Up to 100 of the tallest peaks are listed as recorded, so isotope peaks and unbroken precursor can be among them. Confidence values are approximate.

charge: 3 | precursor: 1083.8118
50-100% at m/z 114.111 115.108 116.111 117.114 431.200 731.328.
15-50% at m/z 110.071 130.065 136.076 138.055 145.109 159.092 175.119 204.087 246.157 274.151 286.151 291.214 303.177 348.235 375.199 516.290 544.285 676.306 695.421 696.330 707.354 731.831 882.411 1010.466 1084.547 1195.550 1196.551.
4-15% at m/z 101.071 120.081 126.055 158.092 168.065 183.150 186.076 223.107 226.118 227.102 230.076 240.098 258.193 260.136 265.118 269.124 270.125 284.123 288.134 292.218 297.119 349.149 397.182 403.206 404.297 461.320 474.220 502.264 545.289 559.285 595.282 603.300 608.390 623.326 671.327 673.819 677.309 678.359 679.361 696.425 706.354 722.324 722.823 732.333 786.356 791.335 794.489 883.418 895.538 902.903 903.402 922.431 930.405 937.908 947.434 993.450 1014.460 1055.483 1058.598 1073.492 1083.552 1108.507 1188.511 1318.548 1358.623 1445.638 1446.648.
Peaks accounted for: 175.119 is y_1, 303.177 is y_2, 595.282 is y_4, 696.330 is y_5, 882.411 is y_6, 1010.466 is y_7, 1195.550 is y_9, 1358.623 is y_10, 1445.638 is y_11, 274.151 is b_1, 375.199 is b_2, 676.306 is b_4, 791.335 is b_5, 947.434 is b_6, 474.220 is b_6 2+, 673.819 is b_9 2+, 731.328 is b_10 2+, 902.903 is b_13 2+, 158.092 is y_1-NH3, 286.151 is y_2-NH3, 993.450 is y_7-NH3, 930.405 is b_6-NH3, 722.324 is b_10-H2O 2+, 937.908 is b_14-NH3 2+, 246.157 is a_1, 349.149 is int YGQ, 101.071 is immonium Q, 136.076 is immonium Y, 159.092 is immonium W, 145.109 is intact tag, 114.111 is reporter, 115.108 is reporter, 116.111 is reporter, 117.114 is reporter, 677.309 is b_4 M+1, 722.823 is b_10-H2O 2+ M+1, 731.831 is b_10 2+ M+1, 732.333 is b_10 2+ M+2, 883.418 is y_6 M+1, 903.402 is b_13 2+ M+1, 1196.551 is y_9 M+1, 1446.648 is y_11 M+1
Interpretation: (itraq4)-ETWDDRWVNDVEDSYGQQWTYEQR [very strong]
Formula: C140[13C]3H197N38[15N]O49 | Precursor error: -1.8 ppm | Explained intensity: 57% | Bonds covered: 16 of 23 | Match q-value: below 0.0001 | Taxon: Mus musculus | Residues whose order the peaks leave open: W3-D4, W7-N9, V11-D13, G16-Q17, Y21-E22

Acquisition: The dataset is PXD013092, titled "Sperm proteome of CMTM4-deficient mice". The sample was sourced from Mus musculus. Experimental condition: material: sperm; itraq mix: Cmtm4 knockout and wild type. For digestion, trypsin was used. The peptides were measured on Q Exactive.